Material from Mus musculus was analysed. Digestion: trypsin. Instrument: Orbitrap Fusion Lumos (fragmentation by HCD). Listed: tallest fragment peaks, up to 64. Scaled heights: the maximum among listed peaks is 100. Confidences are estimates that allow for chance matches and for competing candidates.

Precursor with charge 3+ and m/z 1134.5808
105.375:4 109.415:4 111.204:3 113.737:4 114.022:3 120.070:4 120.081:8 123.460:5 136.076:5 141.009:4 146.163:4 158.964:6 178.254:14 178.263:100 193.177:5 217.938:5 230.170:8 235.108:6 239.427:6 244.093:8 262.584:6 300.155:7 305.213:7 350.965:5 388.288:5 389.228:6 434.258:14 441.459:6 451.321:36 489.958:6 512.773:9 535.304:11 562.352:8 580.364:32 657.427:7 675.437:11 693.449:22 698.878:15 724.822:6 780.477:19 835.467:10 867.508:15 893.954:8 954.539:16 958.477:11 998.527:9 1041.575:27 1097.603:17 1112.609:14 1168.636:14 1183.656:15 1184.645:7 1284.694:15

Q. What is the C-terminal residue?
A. Lysine (K).

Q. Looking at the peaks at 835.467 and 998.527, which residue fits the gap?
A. The residue matching the gap of 163.060 is tyrosine (Y), residue mass 163.063.

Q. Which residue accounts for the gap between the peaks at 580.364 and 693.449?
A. Observed 113.085, residue mass 113.084, matched to leucine or isoleucine (L/I).

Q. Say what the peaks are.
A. imm(F) at 120.081, imm(Y) at 136.076, int(EN) at 244.093, int(ALD) at 300.155, cleaved tag at 305.213, y5(2+) at 434.258, y1 at 451.321, y7-NH3(2+) at 512.773, b2 at 562.352, y2 at 580.364, b3-H2O at 657.427, b3 at 675.437, y3 at 693.449, b9(2+) at 698.878, y4 at 780.477, b4 at 835.467, y5 at 867.508, b12(2+) at 893.954, y6 at 954.539, b13(2+) at 958.477, b5 at 998.527, y7 at 1041.575, b6 at 1097.603, y8 at 1112.609, b7 at 1168.636, y9 at 1183.656, y10 at 1284.694

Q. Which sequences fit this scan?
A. EK[+304.2071]LC[+57.0215]YVALDFENEMATAASSSSLEK[+304.2071]
How sure: almost certain

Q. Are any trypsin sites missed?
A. 1, namely after K2.